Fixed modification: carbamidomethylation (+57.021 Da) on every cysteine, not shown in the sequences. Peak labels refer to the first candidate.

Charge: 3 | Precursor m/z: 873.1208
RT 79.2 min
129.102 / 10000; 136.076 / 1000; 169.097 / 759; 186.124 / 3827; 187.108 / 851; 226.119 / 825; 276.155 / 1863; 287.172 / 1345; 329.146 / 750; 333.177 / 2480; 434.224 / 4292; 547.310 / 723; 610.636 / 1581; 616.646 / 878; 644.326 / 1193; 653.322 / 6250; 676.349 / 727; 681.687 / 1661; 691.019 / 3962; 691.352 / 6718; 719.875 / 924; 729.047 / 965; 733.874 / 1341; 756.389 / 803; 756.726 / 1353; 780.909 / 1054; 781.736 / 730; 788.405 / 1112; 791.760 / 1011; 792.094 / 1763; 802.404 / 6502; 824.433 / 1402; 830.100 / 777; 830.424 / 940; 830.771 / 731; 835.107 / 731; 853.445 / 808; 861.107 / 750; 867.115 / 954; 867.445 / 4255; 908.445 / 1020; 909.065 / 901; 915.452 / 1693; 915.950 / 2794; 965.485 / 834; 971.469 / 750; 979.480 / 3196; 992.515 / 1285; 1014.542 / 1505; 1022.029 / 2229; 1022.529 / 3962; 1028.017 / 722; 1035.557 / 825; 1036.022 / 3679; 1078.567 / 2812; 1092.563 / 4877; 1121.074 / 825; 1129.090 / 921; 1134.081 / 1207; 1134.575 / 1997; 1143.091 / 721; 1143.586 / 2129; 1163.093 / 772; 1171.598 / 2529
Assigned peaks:
802.40	b13^2+
1092.56	b18^2+
434.22	y4
867.45	p-NH3^3+
1036.02	b17^2+
979.48	b16^2+
915.95	b15^2+ isotope
1171.60	b20^2+
333.18	y3
1134.58	y10-NH3
276.16	y2
792.09	y20^3+ isotope
915.45	b15^2+
1014.54	y9
287.17	int(TGK)
733.87	b12^2+
1134.08	b19-H2O^2+
791.76	y20^3+
136.08	imm(Y)
867.12	p-H2O^3+
1129.09	y19-NH3^2+
1163.09	b20-NH3^2+
547.31	y5
1143.09	b19^2+
Proposed peptide: DEVRTGTYRQLFHPEQLITGKE
Confidence: strong, 90%
Modified residues: none
Chemical formula: C115H181N33O37
Theoretical neutral mass: 2616.3296 Da
Matched intensity: 43%
Bonds covered: 9 of 21
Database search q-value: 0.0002
Order not shown by the fragments: D1-E2, V3-F12, P14-E15, K21-E22

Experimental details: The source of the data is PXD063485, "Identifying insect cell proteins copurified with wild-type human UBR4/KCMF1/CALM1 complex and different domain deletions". The biological material was derived from Trichoplusia ni. Sample conditions: strain: High Five cells; material: purified recombinant human UBR4/KCMF1/CALM1 complex with copurified insect proteins; extract: HisTrap affinity and size-exclusion purification. The digestion used Asp-N. Precursors were fragmented using HCD; instrument: Orbitrap Exploris 480.